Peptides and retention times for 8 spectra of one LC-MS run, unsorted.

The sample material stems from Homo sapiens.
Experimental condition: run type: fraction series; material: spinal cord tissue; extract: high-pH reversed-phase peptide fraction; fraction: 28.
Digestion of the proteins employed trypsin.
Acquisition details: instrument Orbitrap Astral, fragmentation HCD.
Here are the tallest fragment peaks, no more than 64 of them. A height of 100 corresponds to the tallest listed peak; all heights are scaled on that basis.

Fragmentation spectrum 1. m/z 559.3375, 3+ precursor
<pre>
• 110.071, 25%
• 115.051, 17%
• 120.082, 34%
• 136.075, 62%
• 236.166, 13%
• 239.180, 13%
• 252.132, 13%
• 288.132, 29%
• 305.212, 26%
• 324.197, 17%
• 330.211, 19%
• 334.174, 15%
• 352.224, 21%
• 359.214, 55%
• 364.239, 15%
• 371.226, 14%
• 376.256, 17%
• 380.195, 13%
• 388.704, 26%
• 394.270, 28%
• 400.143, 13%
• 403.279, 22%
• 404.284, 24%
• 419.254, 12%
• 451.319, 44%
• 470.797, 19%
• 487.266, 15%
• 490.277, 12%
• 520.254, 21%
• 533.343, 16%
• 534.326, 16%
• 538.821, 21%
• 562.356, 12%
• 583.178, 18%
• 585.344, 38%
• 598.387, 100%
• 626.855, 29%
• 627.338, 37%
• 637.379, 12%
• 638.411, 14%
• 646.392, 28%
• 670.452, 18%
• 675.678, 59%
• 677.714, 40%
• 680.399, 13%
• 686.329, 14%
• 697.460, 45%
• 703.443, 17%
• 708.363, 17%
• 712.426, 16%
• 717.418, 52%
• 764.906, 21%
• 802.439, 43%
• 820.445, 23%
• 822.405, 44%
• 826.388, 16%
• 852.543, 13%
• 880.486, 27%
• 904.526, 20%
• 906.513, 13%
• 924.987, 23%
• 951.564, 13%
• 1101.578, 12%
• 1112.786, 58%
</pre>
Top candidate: [TMTpro]-NINAYVVFK[TMTpro]
Chance of being right: 99%
Alternative assignments: none found
Explained peaks: 120.08 -> imm. F; 136.08 -> imm. Y; 305.21 -> whole tag; 334.17 -> AYV internal; 419.25 -> b1; 451.32 -> y1; 598.39 -> y2; 646.39 -> b3; 697.46 -> y3; 717.42 -> b4; 880.49 -> b5
RT: 10.0 min

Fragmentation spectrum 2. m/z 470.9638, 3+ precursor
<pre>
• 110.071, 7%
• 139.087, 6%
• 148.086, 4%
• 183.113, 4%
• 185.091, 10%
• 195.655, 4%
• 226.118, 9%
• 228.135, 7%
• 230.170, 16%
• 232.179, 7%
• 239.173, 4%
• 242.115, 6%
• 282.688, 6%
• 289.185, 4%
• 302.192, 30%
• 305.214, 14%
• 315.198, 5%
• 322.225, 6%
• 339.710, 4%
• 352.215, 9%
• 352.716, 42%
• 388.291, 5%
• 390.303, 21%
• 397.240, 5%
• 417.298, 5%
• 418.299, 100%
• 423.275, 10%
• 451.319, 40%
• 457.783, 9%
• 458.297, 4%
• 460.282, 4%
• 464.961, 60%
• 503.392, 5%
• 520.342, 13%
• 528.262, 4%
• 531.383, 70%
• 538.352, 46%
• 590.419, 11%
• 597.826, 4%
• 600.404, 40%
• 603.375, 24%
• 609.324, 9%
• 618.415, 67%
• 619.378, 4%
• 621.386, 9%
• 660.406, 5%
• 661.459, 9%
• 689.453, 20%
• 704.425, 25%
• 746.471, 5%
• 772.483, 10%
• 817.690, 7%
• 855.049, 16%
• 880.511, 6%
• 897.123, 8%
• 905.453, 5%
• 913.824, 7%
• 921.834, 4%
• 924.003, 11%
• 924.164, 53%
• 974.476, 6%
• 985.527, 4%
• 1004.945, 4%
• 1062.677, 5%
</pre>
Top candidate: [TMTpro]-LLSPGTSK[TMTpro]
Chance of being right: 99%
Alternative assignments: none found
Explained peaks: 185.09 -> SP internal; 242.12 -> SPG internal; 305.21 -> whole tag; 339.71 -> y4-H2O 2+; 390.30 -> a1; 397.24 -> y5 2+; 418.30 -> b1; 451.32 -> y1; 464.96 -> parent-H2O 3+; 503.39 -> a2; 520.34 -> y2-H2O; 531.38 -> b2; 538.35 -> y2; 590.42 -> a3; 600.40 -> b3-H2O; 618.42 -> b3; 621.39 -> y3-H2O; 772.48 -> b5; 880.51 -> y6
RT: 5.3 min

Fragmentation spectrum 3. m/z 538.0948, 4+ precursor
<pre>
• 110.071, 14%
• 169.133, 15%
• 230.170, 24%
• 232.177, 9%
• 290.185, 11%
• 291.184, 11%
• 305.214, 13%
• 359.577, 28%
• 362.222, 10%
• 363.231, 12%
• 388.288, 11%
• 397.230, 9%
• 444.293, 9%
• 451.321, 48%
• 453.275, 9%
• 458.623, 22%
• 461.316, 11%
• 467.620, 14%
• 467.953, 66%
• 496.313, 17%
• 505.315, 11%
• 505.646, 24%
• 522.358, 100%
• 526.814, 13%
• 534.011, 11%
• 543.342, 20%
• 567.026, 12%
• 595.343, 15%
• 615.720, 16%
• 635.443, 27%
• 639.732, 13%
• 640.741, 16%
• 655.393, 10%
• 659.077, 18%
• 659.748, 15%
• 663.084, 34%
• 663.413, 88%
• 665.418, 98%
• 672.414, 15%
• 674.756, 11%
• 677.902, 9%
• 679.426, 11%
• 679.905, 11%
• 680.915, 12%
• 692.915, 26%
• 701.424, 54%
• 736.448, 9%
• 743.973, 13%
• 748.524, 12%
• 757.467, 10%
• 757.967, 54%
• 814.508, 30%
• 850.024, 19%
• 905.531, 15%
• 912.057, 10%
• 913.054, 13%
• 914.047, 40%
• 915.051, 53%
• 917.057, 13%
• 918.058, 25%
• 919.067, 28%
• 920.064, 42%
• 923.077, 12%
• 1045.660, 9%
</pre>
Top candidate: [TMTpro]-RPNK[TMTpro]PAELIAK[TMTpro]
Chance of being right: 99%
Alternative assignments: none found
Explained peaks: 305.21 -> whole tag; 451.32 -> y1; 461.32 -> b1; 467.95 -> b7 3+; 505.65 -> b8 3+; 522.36 -> y2; 543.34 -> b9 3+; 567.03 -> b10 3+; 595.34 -> PAELIA internal; 635.44 -> y3; 672.41 -> b3; 692.92 -> b7-NH3 2+; 701.42 -> b7 2+; 748.52 -> y4; 757.97 -> b8 2+; 814.51 -> b9 2+; 850.02 -> b10 2+; 1045.66 -> y7
RT: 3.6 min

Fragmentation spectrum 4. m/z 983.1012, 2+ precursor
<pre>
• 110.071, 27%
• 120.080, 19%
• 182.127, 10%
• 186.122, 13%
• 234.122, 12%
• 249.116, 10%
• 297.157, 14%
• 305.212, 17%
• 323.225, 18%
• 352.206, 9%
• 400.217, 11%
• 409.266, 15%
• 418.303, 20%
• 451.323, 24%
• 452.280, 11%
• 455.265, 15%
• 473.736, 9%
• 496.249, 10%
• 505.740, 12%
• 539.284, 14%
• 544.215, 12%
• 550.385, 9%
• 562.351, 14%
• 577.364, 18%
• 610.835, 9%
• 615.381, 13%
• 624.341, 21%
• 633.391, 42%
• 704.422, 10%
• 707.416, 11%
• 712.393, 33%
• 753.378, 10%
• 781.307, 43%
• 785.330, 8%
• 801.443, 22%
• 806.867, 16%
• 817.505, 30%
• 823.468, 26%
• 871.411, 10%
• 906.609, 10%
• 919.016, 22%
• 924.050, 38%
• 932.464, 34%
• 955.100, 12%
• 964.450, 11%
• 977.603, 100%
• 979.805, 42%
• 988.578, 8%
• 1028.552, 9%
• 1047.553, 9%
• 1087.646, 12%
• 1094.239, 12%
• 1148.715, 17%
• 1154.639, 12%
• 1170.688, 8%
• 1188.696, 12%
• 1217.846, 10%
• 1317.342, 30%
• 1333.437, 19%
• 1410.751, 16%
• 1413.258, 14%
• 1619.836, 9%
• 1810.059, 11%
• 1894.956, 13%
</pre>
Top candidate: [TMTpro]-LSQALGNVTVVQK[TMTpro]
Chance of being right: 99%
Alternative assignments: none found
Explained peaks: 418.30 -> b1; 451.32 -> y1; 562.35 -> y2-NH3; 615.38 -> b3-H2O; 633.39 -> b3; 704.42 -> b4; 817.51 -> b5; 988.58 -> b7; 1087.65 -> b8; 1148.72 -> y8; 1170.69 -> b9-H2O; 1188.70 -> b9
RT: 9.4 min

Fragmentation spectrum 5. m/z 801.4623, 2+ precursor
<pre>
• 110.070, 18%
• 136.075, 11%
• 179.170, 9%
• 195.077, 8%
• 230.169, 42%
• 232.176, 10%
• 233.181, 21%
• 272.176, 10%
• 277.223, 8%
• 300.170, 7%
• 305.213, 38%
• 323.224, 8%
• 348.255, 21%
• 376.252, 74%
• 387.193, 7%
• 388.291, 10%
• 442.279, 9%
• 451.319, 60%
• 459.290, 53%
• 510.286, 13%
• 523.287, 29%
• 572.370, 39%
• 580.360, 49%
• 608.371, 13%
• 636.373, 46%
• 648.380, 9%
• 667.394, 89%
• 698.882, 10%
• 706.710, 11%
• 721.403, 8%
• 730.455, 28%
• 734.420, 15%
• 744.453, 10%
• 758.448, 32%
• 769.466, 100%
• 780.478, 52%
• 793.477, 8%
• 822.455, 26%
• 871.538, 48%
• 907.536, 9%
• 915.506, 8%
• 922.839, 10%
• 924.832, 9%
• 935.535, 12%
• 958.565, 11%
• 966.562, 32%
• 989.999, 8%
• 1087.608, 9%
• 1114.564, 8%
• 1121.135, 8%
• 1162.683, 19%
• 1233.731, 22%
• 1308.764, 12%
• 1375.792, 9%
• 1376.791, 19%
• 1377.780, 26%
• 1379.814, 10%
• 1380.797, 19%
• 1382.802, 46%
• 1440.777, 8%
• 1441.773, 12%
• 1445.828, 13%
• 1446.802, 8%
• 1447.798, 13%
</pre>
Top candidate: [TMTpro]-AM[Oxidation]LWLSEK[TMTpro]
Chance of being right: 99%
Alternative assignments: none found
Explained peaks: 305.21 -> whole tag; 348.26 -> a1; 376.25 -> b1; 451.32 -> y1; 459.29 -> b2-CH4SO; 523.29 -> b2; 572.37 -> b3-CH4SO; 580.36 -> y2; 608.37 -> a3; 636.37 -> b3; 667.39 -> y3; 758.45 -> b4-CH4SO; 769.47 -> parent-CH4SO 2+; 780.48 -> y4; 822.46 -> b4; 871.54 -> b5-CH4SO; 907.54 -> a5; 935.54 -> b5; 958.57 -> b6-CH4SO; 966.56 -> y5; 1087.61 -> b7-CH4SO; 1162.68 -> y7-CH4SO
RT: 8.4 min

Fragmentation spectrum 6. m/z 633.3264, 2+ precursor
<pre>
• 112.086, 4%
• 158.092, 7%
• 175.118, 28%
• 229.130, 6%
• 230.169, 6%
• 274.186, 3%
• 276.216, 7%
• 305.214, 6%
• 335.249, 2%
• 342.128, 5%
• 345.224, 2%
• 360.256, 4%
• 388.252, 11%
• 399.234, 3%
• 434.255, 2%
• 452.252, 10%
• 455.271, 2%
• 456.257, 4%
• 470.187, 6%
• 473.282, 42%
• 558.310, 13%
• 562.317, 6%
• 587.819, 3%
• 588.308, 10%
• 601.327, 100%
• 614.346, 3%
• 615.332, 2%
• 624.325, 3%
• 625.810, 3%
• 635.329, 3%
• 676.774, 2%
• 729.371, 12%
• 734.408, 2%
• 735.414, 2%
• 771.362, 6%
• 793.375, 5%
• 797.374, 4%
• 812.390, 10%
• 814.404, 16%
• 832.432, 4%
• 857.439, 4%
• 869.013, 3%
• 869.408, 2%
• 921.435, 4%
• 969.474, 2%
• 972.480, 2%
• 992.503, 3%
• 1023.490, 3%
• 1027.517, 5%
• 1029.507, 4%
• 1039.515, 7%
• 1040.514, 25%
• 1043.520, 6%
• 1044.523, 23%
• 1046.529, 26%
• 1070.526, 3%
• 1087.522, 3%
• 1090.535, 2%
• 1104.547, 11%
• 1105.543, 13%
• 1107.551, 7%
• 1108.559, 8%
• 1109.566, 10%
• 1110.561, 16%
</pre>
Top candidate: [TMTpro]-M[Oxidation]PEDQVAR
Chance of being right: 99%
Alternative assignments: none found
Explained peaks: 112.09 -> imm. R-NH3; 158.09 -> y1-NH3; 175.12 -> y1; 229.13 -> y2-NH3; 305.21 -> whole tag; 342.13 -> PED internal; 345.22 -> y3; 452.25 -> b1; 455.27 -> y4-H2O; 456.26 -> y4-NH3; 470.19 -> PEDQ internal; 473.28 -> y4; 588.31 -> y5; 601.33 -> parent-CH4SO 2+; 614.35 -> b3-CH4SO; 624.33 -> parent-H2O 2+; 729.37 -> b4-CH4SO; 793.38 -> b4; 797.37 -> y7-NH3; 814.40 -> y7; 921.44 -> b5
RT: 1.6 min

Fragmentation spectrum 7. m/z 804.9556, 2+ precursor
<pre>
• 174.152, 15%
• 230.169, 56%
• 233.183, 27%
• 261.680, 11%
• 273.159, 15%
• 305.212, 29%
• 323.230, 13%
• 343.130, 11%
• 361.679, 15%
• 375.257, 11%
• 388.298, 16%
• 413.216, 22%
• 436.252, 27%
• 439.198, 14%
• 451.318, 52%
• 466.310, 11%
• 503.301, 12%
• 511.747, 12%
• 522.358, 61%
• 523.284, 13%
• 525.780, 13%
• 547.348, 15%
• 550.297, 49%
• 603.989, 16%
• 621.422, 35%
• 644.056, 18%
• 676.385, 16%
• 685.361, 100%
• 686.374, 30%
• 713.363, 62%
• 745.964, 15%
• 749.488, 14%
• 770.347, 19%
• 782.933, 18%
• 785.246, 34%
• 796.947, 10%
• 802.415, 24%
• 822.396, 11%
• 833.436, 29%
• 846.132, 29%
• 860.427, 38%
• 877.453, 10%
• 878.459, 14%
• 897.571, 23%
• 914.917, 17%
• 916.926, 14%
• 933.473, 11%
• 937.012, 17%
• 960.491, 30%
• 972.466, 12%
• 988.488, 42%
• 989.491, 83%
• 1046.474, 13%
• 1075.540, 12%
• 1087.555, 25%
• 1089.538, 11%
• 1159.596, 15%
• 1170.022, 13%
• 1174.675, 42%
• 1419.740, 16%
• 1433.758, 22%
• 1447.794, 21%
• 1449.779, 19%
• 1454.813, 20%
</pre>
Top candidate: [TMTpro]-MNYFQVAK[TMTpro]
Chance of being right: 99%
Alternative assignments: none found
Explained peaks: 305.21 -> whole tag; 436.25 -> b1; 439.20 -> YFQ internal; 451.32 -> y1; 522.36 -> y2; 550.30 -> b2; 621.42 -> y3; 685.36 -> a3; 713.36 -> b3; 749.49 -> y4; 860.43 -> b4; 960.49 -> a5; 988.49 -> b5; 1087.56 -> b6
RT: 8.0 min

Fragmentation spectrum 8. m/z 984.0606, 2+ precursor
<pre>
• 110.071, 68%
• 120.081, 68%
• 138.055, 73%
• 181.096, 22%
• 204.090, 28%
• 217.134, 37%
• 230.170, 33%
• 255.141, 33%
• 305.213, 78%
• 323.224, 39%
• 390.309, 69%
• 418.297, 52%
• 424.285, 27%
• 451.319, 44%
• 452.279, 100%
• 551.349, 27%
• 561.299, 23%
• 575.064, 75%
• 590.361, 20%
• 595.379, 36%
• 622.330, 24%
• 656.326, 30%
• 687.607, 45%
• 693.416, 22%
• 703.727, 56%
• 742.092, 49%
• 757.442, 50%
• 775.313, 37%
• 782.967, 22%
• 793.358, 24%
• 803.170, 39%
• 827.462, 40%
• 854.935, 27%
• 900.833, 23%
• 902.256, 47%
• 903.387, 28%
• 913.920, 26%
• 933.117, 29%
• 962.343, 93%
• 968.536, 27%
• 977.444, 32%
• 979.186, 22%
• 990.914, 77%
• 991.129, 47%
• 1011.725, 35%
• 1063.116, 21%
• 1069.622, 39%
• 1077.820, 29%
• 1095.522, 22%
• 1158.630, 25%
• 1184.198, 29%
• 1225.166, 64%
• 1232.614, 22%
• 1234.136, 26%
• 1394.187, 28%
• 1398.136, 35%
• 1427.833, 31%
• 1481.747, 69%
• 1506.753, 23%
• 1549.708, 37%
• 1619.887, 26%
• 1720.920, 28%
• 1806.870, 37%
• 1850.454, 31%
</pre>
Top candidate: [TMTpro]-FVFEAPYTLSGK[TMTpro]
Chance of being right: 99%
Alternative assignments: none found
Explained peaks: 120.08 -> imm. F; 305.21 -> whole tag; 424.29 -> a1; 451.32 -> y1; 452.28 -> b1; 551.35 -> b2; 595.38 -> y3; 827.46 -> b4; 1069.62 -> y7; 1158.63 -> b7
RT: 12.9 min